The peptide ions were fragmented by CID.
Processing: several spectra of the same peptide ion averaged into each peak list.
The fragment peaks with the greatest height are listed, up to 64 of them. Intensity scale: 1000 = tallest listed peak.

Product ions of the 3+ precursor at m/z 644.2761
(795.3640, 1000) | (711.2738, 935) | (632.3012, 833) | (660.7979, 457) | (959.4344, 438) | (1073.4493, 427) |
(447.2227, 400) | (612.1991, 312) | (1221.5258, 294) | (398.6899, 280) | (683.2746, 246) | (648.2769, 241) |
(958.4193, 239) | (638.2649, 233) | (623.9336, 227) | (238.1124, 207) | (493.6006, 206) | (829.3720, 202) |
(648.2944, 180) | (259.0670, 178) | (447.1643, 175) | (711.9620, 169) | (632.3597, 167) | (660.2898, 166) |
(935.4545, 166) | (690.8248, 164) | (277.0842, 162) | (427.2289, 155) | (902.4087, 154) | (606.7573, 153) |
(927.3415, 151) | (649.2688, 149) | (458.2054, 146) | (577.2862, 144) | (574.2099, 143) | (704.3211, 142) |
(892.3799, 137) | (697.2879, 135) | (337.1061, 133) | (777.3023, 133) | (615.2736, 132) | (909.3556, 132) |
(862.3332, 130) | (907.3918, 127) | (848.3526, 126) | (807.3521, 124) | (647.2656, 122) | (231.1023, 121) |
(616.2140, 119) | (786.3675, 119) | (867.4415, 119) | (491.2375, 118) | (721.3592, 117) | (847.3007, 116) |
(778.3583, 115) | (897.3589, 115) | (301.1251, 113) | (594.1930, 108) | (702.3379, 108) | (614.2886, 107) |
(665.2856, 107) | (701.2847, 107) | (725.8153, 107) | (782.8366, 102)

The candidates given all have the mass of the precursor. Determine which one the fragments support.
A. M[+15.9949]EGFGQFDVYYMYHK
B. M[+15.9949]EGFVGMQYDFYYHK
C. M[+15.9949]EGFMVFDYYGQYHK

Option C. Matches (b and y ions) = 4 for A, 4 for B and 11 for C.

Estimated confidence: 95%
Peaks accounted for: 259.0670: b2-H2O; 277.0842: b2; 301.1251: YH internal; 447.2227: y3; 594.1930: b5-H2O; 612.1991: b5; 615.2736: y5-NH3; 632.3012: y5; 638.2649: parent-H2O+++; 647.2656: b6-CH4SO; 660.2898: y10++; 683.2746: a6; 711.2738: b6; 725.8153: y11++; 795.3640: y6; 892.3799: y14++; 909.3556: b8-CH4SO; 958.4193: y7; 1073.4493: y8